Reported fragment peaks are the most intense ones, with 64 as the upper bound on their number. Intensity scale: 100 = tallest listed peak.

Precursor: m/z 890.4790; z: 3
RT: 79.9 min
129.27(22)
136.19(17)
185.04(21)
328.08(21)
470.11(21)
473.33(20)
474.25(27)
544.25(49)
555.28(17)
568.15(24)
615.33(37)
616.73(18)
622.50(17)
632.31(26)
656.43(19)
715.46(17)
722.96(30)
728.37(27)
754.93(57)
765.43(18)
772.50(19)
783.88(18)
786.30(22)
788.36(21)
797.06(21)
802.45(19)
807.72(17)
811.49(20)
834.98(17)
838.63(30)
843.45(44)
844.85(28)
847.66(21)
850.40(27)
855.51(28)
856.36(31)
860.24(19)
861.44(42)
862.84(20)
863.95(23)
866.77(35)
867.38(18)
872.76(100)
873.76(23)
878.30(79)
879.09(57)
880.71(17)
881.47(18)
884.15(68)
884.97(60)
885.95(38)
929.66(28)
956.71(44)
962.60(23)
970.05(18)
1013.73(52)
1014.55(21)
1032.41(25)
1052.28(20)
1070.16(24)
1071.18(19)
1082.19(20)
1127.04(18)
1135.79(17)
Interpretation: LATELGATM(ox)KPADEVLGLDIAAGQLR
Est. probability: 0.99
Modified residues: oxidation on M9 | Chemical formula: C115H197N31O39S | Precursor error: +1.7 ppm | Backbone bonds with an ion: 11 of 25 | Precursor neutral mass: 2668.415 Da | Residues the ladder does not order: L1-A2, T3-A7, T8-K10, P11-E14, G17-L18, G23-R26
Fragment matches: b2 185.04, y4 473.33, y5 544.25, y6 615.33, b7 656.43, b14++ 722.96, y7 728.37, b15++ 772.50, y8 843.45, y9 or y18++ 956.71, b19-H2O++ 962.60, y10 1013.73, b10 1032.41

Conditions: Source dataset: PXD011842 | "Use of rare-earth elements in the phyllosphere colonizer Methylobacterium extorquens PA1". Derived from Methylorubrum extorquens PA1. Recorded for this sample: strain: PA1; material: bacterial cells; setting: in planta (Arabidopsis thaliana phyllosphere). Enzymatic digestion was performed using trypsin. Peptides were fragmented with HCD and the spectra were recorded on Orbitrap Fusion. The fragment scans are low resolution (about ±0.5 m/z).